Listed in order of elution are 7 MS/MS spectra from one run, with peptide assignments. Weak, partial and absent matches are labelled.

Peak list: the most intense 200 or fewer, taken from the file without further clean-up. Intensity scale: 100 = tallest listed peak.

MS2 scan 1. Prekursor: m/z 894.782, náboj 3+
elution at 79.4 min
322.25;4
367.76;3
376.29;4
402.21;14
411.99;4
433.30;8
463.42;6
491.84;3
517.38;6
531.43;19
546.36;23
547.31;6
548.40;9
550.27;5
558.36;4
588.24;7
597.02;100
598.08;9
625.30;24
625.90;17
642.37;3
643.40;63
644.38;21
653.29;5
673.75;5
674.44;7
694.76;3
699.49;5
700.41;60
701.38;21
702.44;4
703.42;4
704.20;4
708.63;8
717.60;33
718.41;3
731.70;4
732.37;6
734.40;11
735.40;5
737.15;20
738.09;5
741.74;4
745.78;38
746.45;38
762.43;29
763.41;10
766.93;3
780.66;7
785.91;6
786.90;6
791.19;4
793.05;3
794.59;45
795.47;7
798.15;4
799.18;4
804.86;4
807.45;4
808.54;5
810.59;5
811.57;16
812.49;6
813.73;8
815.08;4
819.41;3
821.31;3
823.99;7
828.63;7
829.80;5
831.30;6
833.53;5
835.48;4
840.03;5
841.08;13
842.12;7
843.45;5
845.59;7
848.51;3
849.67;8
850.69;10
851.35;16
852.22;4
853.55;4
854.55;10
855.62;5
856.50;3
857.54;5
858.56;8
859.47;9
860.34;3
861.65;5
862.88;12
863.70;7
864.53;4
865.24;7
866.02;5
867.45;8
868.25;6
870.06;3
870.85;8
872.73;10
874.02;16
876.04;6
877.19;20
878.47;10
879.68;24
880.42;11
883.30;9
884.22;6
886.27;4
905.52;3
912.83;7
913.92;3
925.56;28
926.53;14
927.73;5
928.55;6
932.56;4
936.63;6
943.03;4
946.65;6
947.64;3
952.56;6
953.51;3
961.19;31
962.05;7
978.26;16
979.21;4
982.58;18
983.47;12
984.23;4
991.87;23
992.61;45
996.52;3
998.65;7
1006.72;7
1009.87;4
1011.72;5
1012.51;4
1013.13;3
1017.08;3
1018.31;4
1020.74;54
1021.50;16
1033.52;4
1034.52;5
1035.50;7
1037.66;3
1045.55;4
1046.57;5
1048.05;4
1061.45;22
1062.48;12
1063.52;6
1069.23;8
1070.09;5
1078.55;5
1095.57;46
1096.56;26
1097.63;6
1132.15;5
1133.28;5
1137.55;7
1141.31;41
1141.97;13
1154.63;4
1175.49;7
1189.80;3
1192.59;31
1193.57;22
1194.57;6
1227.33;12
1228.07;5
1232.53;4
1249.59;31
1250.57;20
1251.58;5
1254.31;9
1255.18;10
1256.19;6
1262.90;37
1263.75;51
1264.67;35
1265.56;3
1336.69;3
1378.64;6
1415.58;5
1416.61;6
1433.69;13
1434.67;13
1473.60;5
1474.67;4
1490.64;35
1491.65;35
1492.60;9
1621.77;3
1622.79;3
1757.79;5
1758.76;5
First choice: [TMT6plex]-GDRGFP[Oxidation]GEMGPSGPP[Oxidation]GPQGPP[Oxidation]GK[TMT6plex] (likely, 65%) / other (unlikely, 35%)
Annotated peaks: 597.02 [b(9)²⁺ or y(10)²⁺], 643.40 [y(4)], 700.41 [y(5)], 1020.74 [b(19)²⁺], 1095.57 [y(9)], 794.59 [b(14)²⁺], 1141.31 [y(21)²⁺], 745.78 [b(13)²⁺ or y(14)²⁺], 1490.64 [b(13)], 1491.65 [b(13) M+1], 717.60 [y(13)²⁺ or b(12)²⁺], 1192.59 [b(9) or y(10)], 1249.59 [b(10) or y(11)], 961.19 [y(18)²⁺], 762.43 [b(5)], 925.56 [y(7)], 1096.56 [y(9) M+1], 879.68 [b(16)²⁺], 625.30 [y(11)²⁺ or b(10)²⁺], 991.87 [b(18)²⁺], 546.36 [y(3)], 1061.45 [b(8)], 701.38 [y(5) M+1], 644.38 [y(4) M+1], 531.43 [b(8)²⁺], 982.58 [y(8)], 811.57 [y(15)²⁺], 851.35 [b(15)²⁺], 402.21 [b(2)], 926.53 [y(7) M+1], 1433.69 [b(12) or y(13)], 983.47 [y(8) M+1], 1062.48 [b(8) M+1], 734.40 [a(5)], 763.41 [b(5) M+1], 548.40 [y(9)²⁺], 433.30 [y(2)], 1069.23 [b(20)²⁺], 547.31 [y(3) M+1], 1758.76 [b(16) M+1], 1034.52 [y(19)²⁺], 1757.79 [b(16)], 376.29 [y(1)], 932.56 [b(7)], 558.36 [b(3)], 1622.79 [y(15) M+1], 1336.69 [y(12)], 1621.77 [y(15)]

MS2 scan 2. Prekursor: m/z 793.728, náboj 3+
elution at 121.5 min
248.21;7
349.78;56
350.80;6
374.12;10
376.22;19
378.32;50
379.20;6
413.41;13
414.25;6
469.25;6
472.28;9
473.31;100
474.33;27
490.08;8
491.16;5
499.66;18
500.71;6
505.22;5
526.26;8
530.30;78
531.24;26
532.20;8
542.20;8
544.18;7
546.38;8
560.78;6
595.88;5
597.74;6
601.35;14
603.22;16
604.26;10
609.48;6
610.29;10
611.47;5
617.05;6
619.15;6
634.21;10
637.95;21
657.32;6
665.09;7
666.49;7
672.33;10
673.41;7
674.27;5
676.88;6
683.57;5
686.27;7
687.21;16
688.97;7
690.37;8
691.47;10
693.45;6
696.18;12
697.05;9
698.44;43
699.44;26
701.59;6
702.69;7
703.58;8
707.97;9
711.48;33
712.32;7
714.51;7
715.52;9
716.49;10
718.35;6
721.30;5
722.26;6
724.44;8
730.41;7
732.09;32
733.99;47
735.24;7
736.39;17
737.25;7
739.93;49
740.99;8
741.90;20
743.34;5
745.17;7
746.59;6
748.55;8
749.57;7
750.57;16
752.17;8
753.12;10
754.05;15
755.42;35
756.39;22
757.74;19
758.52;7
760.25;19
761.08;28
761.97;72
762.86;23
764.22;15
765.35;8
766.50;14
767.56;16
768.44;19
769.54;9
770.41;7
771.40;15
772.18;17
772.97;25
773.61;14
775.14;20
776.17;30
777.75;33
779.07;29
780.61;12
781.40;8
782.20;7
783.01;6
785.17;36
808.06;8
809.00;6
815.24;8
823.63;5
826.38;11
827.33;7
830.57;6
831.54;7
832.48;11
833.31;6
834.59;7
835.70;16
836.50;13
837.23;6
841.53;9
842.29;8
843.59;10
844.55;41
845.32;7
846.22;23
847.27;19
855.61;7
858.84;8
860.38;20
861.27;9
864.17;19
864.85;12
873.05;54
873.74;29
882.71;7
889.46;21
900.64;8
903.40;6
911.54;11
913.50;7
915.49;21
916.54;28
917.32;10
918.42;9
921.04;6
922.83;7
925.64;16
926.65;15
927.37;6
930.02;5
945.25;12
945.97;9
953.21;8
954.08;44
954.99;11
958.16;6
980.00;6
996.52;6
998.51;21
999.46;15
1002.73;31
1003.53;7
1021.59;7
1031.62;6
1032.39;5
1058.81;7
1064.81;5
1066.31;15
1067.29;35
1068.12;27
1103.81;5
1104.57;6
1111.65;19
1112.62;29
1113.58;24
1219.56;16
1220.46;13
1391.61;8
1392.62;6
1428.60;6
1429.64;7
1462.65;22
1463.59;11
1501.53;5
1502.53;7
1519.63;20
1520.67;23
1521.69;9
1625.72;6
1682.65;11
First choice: [TMT6plex]-EEDSSSSMAHTASVQGAPK[TMT6plex] via the M+2 peak (confident, 98%)
Mods: a TMT 6/10/11-plex tag on the N-terminus and a TMT 6/10/11-plex tag on K19
Share of listed intensity explained: 14%
From protein: WASH complex subunit 1 (Washc1, Q8VDD8)
Annotated peaks: 473.31 [y(2)], 844.55 [y(15)²⁺], 711.48 [y(5)-H2O], 732.09 [b(12)²⁺], 474.33 [y(2) M+1], 1462.65 [b(12)], 915.49 [y(7)], 757.74 [y(13)²⁺], 376.22 [y(1)], 603.22 [b(3)], 766.50 [b(13)-H2O²⁺], 601.35 [y(4)], 1463.59 [b(12) M+1], 672.33 [b(4)-H2O], 690.37 [b(4)], 1391.61 [b(11)], 712.32 [y(5)-H2O M+1], 1392.62 [b(11) M+1]

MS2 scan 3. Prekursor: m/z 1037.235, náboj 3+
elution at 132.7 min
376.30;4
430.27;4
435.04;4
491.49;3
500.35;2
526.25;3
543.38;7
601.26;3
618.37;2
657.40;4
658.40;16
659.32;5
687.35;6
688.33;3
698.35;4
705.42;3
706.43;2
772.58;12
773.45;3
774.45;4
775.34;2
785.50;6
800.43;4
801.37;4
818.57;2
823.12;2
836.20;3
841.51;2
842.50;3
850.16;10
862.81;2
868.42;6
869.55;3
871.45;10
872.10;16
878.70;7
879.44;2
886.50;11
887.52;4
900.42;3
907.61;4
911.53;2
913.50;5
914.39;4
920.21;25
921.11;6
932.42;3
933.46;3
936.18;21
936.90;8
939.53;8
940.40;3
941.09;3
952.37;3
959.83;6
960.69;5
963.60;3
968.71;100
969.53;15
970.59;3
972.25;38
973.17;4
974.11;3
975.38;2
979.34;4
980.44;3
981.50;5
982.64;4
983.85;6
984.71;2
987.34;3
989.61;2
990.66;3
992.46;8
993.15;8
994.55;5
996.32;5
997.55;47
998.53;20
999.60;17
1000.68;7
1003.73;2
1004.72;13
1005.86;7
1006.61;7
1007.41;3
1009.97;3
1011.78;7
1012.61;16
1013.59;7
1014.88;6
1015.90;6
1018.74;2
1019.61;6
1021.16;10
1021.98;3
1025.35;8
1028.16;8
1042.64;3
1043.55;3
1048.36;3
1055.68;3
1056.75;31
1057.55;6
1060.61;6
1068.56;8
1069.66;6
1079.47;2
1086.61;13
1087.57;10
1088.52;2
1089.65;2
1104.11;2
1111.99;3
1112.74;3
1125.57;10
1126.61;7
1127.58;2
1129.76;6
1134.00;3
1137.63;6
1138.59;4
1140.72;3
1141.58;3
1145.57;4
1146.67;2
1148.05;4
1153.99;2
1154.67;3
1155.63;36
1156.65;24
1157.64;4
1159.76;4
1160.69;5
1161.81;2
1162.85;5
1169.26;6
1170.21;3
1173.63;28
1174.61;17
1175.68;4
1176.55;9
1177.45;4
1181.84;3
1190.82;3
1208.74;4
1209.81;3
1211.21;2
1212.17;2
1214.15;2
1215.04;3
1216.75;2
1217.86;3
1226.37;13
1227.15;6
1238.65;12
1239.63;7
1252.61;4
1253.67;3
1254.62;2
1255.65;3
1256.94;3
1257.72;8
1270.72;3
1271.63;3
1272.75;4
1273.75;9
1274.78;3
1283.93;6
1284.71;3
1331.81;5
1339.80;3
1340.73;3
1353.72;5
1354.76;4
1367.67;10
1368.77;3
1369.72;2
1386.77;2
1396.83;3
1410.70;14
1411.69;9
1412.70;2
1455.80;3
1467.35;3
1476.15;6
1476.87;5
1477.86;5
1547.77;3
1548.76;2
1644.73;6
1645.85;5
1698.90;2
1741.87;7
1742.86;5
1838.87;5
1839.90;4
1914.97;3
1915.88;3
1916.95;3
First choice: [TMT6plex]-SLINQTLSSPPPPHGDLGAPQNPNAK[TMT6plex] via the M+1 peak (confident, 99%)
Mods: a TMT 6/10/11-plex tag on the N-terminus and a TMT 6/10/11-plex tag on K26
Share of listed intensity explained: 44%
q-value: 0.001
From protein: Integrin beta-4 (Itgb4, A2A863)
Annotated peaks: 968.71 [y(17)²⁺], 997.55 [y(7)], 1155.63 [b(9)-H2O], 1056.75 [b(19)²⁺], 1173.63 [b(9)], 920.21 [y(16)²⁺], 936.18 [b(16)²⁺], 998.53 [y(7) M+1], 1174.61 [b(9) M+1], 658.40 [y(4)], 1410.70 [y(12)], 1226.37 [b(22)²⁺], 1086.61 [b(8)], 1238.65 [y(10)], 772.58 [b(13)-H2O²⁺ or y(5)], 886.50 [b(6)], 1367.67 [b(11) or b(25)²⁺], 1125.57 [y(9)], 871.45 [y(15)²⁺], 1087.57 [b(8) M+1], 1021.16 [b(18)²⁺], 850.16 [b(14)²⁺], 1411.69 [y(12) M+1], 1068.56 [y(8)], 543.38 [b(3)], 1741.87 [y(15)], 1126.61 [y(9) M+1], 1239.63 [y(10) M+1], 785.50 [b(5)], 1742.86 [y(15) M+1], 659.32 [y(4) M+1], 1353.72 [y(11)], 1838.87 [y(16)], 657.40 [b(4)], 376.30 [y(1)], 1839.90 [y(16) M+1], 887.52 [b(6) M+1], 1354.76 [y(11) M+1], 1270.72 [b(10)], 1271.63 [b(10) M+1], 1547.77 [y(13)], 900.42 [y(6)], 1548.76 [y(13) M+1], 1698.90 [b(14)]

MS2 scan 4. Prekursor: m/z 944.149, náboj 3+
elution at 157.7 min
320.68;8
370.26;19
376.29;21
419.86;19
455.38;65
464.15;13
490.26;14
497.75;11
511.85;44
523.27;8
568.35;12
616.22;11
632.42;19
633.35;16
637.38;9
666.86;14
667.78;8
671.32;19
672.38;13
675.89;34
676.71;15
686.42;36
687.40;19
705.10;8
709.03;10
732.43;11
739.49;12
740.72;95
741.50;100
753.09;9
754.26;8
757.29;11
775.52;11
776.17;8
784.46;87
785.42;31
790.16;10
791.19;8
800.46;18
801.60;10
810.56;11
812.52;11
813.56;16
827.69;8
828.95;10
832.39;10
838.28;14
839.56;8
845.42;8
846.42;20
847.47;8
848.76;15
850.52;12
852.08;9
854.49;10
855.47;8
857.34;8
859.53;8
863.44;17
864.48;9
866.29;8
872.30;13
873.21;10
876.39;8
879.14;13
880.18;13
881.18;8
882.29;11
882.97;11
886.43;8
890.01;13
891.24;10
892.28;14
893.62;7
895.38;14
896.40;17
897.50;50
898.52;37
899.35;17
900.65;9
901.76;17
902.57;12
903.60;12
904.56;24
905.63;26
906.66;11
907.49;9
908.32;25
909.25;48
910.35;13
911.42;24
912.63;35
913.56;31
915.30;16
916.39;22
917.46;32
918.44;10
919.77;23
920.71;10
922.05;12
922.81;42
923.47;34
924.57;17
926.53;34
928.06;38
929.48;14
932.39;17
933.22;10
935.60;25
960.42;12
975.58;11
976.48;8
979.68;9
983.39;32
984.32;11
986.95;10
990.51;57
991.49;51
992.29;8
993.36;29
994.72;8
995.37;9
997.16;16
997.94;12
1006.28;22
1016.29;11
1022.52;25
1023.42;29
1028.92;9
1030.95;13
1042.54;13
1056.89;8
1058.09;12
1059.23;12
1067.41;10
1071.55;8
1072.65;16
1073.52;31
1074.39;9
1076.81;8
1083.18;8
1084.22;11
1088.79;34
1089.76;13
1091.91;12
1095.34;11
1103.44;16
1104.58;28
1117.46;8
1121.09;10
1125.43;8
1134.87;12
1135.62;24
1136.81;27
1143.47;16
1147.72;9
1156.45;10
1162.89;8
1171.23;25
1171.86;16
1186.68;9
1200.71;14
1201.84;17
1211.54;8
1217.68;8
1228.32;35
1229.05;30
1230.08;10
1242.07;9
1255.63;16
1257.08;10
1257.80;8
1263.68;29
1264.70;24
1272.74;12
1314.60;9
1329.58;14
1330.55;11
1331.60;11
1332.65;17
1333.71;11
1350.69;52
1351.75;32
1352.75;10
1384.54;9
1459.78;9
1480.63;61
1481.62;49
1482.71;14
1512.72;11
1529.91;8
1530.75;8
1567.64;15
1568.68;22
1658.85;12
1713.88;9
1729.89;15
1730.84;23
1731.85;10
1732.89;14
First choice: no reliable match

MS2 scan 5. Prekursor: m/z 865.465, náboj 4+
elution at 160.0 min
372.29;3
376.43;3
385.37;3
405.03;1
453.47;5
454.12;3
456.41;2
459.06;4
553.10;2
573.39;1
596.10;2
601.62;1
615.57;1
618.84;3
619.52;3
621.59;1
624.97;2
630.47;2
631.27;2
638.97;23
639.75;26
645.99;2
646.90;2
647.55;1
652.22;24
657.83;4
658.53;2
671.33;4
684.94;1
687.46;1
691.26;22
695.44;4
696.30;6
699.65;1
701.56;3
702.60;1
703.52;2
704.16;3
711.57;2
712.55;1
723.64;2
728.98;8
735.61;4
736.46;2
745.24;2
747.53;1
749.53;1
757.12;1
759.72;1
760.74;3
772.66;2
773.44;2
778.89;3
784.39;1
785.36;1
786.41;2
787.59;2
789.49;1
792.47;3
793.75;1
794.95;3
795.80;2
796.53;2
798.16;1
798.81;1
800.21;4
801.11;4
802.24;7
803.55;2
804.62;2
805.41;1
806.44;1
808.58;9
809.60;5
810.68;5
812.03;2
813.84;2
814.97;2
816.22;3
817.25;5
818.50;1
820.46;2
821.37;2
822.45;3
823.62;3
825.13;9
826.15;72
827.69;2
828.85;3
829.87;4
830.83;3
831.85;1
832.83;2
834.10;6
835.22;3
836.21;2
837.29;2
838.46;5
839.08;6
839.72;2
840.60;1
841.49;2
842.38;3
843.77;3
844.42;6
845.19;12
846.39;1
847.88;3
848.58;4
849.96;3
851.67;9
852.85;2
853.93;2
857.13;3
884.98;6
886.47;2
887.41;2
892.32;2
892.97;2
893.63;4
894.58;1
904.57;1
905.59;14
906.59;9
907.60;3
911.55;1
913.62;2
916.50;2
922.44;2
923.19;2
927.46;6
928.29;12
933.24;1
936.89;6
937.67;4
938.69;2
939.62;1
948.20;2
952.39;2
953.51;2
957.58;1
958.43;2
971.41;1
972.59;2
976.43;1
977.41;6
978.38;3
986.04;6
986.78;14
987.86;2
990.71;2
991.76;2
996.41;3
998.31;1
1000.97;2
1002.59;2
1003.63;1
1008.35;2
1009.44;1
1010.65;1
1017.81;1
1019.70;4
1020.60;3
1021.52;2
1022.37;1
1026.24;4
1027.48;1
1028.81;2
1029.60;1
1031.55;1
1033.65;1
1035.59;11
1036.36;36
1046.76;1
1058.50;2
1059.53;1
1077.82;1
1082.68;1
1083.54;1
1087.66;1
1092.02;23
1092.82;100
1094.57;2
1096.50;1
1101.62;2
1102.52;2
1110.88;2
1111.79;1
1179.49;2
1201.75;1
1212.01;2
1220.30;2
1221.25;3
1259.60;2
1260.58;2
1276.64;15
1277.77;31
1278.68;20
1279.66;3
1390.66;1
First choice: [TMT6plex]-ETVK[TMT6plex]PVEVEEGESVVLPC[Carbamidomethyl]NPPPSAAP[Oxidation]PR (unlikely, 30%) / [TMT6plex]-ETVK[TMT6plex]PVEVEEGESVVLPC[Carbamidomethyl]NPPPSAAPP[Oxidation]R (unlikely, 30%) / [TMT6plex]-ETVK[TMT6plex]PVEVEEGESVVLPC[Carbamidomethyl]NPP[Oxidation]PSAAPPR (unlikely, 5%) / [TMT6plex]-ETVK[TMT6plex]PVEVEEGESVVLPC[Carbamidomethyl]NP[Oxidation]PPSAAPPR (unlikely, 5%) / other (unlikely, 30%)
The doubt is over which residue is modified.
Annotated peaks (first sequence): 1277.77 [b(19)²⁺], 1092.02 [b(16)²⁺], 638.97 [y(12)²⁺], 1276.64 [y(12)], 905.59 [y(9)], 1035.59 [b(15)²⁺], 808.58 [y(8)], 906.59 [y(9) M+1], 809.60 [y(8) M+1], 1019.70 [y(10)], 1020.60 [y(10) M+1], 385.37 [y(3)], 456.41 [y(4)]

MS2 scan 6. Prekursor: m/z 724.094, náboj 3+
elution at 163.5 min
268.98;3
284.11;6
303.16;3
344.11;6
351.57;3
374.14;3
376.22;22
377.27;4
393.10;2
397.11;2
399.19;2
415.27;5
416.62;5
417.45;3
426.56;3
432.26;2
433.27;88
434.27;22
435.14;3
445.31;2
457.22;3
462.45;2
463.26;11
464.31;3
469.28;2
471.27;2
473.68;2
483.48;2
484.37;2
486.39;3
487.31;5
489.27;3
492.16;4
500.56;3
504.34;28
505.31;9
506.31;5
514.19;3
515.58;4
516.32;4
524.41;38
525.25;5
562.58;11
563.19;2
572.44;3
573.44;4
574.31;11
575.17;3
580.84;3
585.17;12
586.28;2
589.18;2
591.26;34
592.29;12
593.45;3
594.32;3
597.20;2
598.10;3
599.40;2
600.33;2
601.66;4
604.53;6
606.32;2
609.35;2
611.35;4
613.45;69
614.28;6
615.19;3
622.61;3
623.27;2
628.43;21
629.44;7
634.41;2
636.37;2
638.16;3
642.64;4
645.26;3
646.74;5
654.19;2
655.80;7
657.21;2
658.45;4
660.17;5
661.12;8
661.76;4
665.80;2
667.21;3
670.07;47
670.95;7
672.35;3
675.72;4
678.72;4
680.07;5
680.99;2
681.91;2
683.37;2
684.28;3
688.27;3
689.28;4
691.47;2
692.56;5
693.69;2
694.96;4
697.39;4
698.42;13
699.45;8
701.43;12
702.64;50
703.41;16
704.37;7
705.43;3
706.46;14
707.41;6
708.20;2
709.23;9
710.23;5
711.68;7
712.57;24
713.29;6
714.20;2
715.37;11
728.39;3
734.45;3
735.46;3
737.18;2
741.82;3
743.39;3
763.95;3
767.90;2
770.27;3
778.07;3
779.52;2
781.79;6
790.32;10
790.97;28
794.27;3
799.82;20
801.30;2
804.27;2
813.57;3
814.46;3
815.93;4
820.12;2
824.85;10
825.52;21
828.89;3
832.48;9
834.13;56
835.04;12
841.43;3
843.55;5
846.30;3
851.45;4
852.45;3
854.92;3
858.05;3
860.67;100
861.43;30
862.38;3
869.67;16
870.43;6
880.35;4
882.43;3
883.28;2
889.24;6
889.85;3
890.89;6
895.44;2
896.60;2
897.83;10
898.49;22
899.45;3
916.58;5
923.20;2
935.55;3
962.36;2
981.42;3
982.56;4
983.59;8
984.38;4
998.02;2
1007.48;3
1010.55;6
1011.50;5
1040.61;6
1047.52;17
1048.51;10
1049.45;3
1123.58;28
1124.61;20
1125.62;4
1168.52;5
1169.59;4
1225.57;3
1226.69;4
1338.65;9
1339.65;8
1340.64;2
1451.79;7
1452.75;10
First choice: [TMT6plex]-LQQVN[Deamidated]GLGQGLIQSAGK[TMT6plex] (probable, 90%)
Mods: a TMT 6/10/11-plex tag on the N-terminus, deamidation on N5 and a TMT 6/10/11-plex tag on K17
Share of listed intensity explained: 41%
From protein: Microtubule-actin cross-linking factor 1, isoforms 6/7 (Macf1, Q69ZZ9)
Annotated peaks: 860.67 [b(15)-H2O²⁺], 433.27 [y(2)], 613.45 [b(10)²⁺], 834.13 [b(14)²⁺], 670.07 [b(11)²⁺], 591.26 [y(4)], 504.34 [y(3)], 434.27 [y(2) M+1], 898.49 [b(16)²⁺], 376.22 [y(1)], 869.67 [b(15)²⁺], 698.42 [b(4)], 701.43 [y(5)-H2O], 592.29 [y(4) M+1], 574.31 [y(4)-NH3], 790.32 [b(13)²⁺], 824.85 [b(14)-H2O²⁺], 505.31 [y(3) M+1], 1338.65 [b(11)], 832.48 [y(6)], 983.59 [b(7)], 1339.65 [b(11) M+1], 1451.79 [b(12)], 1040.61 [b(8)], 377.27 [y(1) M+1], 1225.57 [b(10)], 575.17 [y(4)-NH3 M+1], 471.27 [b(2)], 599.40 [b(3)]

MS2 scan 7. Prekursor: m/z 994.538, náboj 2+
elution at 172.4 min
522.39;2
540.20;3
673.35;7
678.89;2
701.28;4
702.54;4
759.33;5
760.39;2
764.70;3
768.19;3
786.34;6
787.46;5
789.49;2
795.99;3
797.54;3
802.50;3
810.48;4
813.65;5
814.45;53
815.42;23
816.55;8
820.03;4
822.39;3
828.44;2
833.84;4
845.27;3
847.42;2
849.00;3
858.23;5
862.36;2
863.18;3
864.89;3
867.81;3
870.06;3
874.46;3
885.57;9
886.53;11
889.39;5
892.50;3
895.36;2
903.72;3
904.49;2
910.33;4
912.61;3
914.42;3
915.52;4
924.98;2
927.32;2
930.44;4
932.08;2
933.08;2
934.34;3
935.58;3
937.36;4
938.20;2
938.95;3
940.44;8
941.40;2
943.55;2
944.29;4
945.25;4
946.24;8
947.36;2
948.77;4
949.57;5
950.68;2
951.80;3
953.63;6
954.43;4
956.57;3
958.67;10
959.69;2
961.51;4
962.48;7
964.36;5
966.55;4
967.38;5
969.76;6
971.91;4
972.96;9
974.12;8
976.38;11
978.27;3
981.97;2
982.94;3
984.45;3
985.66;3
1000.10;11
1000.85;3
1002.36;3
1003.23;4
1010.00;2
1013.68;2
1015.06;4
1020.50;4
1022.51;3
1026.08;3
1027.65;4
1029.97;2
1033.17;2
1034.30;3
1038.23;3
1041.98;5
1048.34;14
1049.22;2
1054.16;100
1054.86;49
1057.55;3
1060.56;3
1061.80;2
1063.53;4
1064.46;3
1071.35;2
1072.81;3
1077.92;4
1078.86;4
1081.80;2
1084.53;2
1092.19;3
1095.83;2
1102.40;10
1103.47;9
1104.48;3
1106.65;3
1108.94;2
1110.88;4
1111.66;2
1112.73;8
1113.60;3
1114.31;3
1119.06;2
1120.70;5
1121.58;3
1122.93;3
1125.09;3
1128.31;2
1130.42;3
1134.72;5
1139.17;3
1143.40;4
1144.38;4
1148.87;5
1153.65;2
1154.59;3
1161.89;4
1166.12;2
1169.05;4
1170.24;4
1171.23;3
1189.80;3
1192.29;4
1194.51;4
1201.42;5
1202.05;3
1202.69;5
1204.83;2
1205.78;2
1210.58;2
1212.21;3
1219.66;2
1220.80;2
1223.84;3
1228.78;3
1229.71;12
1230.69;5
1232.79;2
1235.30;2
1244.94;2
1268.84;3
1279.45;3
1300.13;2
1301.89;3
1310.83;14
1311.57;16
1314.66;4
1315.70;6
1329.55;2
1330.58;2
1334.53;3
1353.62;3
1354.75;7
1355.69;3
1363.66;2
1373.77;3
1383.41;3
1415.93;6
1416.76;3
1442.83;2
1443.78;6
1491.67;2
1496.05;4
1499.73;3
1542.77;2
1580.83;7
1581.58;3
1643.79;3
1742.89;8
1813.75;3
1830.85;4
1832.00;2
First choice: no peptide assigned

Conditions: The sample is from Mus musculus. The proteins had been digested by trypsin. Fragmentation was carried out by CID, with Orbitrap Fusion Lumos as the instrument. Fragment masses are of low resolution, good to about 0.5 m/z.